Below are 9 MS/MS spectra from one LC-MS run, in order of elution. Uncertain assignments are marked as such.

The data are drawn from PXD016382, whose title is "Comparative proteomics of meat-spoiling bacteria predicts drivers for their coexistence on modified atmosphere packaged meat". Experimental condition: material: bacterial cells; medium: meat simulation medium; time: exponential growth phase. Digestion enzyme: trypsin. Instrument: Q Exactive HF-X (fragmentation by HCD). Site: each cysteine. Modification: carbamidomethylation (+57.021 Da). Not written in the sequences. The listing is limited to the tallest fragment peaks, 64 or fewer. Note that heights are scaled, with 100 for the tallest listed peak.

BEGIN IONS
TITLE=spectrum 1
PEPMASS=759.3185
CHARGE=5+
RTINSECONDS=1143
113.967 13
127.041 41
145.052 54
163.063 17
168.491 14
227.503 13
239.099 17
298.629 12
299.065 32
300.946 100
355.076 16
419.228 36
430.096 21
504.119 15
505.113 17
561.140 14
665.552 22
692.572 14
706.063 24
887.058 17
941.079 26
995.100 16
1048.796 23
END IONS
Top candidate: no peptide assigned

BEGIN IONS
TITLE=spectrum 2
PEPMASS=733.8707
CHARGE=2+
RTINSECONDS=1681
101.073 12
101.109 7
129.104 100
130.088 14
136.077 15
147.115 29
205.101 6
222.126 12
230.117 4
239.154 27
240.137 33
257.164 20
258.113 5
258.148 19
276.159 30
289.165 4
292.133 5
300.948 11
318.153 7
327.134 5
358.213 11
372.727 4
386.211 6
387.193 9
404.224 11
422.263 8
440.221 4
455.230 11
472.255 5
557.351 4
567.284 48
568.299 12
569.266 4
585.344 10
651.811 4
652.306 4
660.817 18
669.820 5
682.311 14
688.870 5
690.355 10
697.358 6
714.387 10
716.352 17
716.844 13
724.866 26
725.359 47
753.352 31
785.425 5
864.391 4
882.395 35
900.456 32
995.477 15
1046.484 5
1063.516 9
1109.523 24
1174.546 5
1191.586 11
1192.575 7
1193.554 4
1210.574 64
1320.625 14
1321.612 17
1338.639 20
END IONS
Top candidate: no peptide assigned

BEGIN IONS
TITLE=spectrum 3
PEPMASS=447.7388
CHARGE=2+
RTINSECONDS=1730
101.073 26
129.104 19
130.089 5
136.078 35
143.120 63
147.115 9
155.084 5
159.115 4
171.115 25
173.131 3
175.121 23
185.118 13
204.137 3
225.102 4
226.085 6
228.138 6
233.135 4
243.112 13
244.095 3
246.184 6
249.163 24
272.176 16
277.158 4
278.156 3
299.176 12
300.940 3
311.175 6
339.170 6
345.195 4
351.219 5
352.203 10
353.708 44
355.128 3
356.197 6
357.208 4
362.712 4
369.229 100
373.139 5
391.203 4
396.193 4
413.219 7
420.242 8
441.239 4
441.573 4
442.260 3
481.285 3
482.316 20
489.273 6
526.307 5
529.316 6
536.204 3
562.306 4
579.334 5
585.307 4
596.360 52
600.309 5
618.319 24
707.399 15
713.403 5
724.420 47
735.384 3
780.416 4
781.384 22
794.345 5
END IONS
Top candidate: LYENEVK
Est. probability: 0.80
Close rivals: something unlisted, 0.20
Fragment assignments: 136.078 -> Y immonium | 249.163 -> a2 | 618.319 -> y5 | 781.384 -> y6 | 129.104 -> y1-H2O | 147.115 -> y1 | 489.273 -> y4 | 246.184 -> y2 | 600.309 -> y5-H2O | 130.089 -> y1-NH3 | 277.158 -> b2
Looks chimeric with: AVQNLPPR (2+), giving 171.115 -> b2 | 175.121 -> y1 | 272.176 -> y2 | 299.176 -> b3 | 369.229 -> y3 | 413.219 -> b4 | 482.316 -> y4 | 526.307 -> b5 | 596.360 -> y5 | 724.420 -> y6

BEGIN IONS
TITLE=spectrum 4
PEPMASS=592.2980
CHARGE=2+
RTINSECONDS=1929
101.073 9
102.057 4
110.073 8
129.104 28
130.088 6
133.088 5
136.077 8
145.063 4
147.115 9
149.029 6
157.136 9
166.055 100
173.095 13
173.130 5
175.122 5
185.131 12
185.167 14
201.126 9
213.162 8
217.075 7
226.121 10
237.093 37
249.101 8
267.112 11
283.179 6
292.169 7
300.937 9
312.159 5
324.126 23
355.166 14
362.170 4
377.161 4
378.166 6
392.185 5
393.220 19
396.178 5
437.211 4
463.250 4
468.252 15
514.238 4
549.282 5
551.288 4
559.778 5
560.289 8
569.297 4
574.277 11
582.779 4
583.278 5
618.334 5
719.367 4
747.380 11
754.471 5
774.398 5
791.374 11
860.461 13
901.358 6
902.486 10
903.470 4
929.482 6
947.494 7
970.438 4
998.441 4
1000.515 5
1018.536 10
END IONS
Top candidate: unassigned

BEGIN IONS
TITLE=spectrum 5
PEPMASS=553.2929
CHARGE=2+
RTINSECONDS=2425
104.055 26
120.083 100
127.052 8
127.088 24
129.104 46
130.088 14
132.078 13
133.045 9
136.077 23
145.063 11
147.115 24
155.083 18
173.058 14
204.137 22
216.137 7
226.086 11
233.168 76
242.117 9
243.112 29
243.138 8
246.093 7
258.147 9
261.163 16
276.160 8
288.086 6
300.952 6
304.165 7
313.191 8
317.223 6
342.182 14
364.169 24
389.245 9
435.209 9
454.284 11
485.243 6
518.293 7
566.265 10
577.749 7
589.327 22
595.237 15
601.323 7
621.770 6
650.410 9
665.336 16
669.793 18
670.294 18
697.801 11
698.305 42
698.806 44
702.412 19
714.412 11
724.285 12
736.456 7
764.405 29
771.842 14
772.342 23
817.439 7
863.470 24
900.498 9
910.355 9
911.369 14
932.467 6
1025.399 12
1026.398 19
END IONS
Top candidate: NQVVVFDRE
Est. probability: 0.85
Close rivals: something unlisted, 0.15
Fragment assignments: 120.083 -> F immonium | 764.405 -> y6 | 243.112 -> b2 | 863.470 -> y7 | 665.336 -> y5 | 342.182 -> b3 | 226.086 -> b2-NH3 | 566.265 -> y4 | 304.165 -> y2
Looks chimeric with: IFGPSKDWECACGK (3+), giving 147.115 -> y1 | 204.137 -> y2 | 261.163 -> b2 | 364.169 -> y3 | 435.209 -> y4 | 595.237 -> y5 | 724.285 -> y6 | 1025.399 -> y8

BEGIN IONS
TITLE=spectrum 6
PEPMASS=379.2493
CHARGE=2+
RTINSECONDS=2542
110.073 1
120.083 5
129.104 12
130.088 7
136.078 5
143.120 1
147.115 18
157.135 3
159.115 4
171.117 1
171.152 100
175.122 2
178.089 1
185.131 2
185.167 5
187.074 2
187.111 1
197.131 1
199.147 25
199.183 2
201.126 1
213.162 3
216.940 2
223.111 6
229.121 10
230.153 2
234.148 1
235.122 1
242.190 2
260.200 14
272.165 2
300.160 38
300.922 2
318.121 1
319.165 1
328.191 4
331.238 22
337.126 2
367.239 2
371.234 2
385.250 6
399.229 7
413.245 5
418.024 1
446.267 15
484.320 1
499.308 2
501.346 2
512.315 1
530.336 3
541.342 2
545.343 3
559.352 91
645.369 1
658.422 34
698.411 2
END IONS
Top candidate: VVLDALK
Est. probability: 0.98
Close rivals: none
Fragment assignments: 171.152 -> a2 | 559.352 -> y5 | 300.160 -> internal LDA | 658.422 -> y6 | 199.147 -> b2 | 331.238 -> y3 | 147.115 -> y1 | 446.267 -> y4 | 260.200 -> y2 | 129.104 -> y1-H2O | 229.121 -> internal LD | 130.088 -> y1-NH3 | 399.229 -> internal VLDA | 185.167 -> internal VL-CO | 413.245 -> internal LDAL | 328.191 -> internal VLD | 157.135 -> internal AL-CO | 213.162 -> internal VL | 242.190 -> y2-H2O | 185.131 -> internal AL | 541.342 -> y5-H2O | 187.074 -> internal DA | 201.126 -> internal LD-CO

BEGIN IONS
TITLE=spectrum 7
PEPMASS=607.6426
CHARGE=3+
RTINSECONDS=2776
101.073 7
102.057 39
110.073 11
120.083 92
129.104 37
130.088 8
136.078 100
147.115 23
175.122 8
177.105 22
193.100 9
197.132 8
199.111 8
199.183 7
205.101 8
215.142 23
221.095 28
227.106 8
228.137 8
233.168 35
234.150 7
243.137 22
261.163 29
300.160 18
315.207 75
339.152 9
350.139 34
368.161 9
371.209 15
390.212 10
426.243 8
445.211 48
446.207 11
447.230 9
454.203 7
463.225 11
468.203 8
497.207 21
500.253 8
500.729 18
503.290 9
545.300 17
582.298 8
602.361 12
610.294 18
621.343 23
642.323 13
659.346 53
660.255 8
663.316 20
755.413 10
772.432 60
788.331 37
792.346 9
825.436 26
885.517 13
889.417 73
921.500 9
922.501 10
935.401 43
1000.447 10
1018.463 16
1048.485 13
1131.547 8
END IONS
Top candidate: no reliable match

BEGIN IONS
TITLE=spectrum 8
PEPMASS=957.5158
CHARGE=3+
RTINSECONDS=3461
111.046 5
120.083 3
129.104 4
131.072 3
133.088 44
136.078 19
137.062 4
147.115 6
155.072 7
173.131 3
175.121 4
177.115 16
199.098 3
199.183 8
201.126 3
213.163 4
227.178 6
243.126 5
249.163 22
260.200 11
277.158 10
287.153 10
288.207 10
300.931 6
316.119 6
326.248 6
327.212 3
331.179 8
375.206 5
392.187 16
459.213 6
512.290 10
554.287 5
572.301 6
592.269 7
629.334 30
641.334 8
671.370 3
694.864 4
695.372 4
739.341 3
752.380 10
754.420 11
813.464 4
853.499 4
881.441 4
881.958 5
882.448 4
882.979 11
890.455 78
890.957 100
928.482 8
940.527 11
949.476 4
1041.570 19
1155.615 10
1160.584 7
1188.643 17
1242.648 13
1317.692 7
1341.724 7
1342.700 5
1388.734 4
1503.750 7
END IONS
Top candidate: not identified

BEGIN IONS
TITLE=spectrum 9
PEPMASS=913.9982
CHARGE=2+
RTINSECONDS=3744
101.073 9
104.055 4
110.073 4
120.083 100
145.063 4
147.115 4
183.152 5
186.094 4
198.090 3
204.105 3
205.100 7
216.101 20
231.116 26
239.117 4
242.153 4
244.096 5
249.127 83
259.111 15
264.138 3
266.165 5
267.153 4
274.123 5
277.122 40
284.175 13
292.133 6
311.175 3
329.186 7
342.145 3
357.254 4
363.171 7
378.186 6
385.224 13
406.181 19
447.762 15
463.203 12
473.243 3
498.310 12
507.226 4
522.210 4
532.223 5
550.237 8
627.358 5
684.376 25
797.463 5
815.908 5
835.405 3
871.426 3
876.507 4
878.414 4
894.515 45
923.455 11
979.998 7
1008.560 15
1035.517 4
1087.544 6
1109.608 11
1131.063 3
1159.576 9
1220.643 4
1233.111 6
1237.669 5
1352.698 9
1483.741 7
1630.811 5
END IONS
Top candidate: FKSGRNITIMNNYLR
Est. probability: 0.35
Close rivals: something unlisted, 0.65
Fragment assignments: 120.083 -> F immonium | 104.055 -> M immonium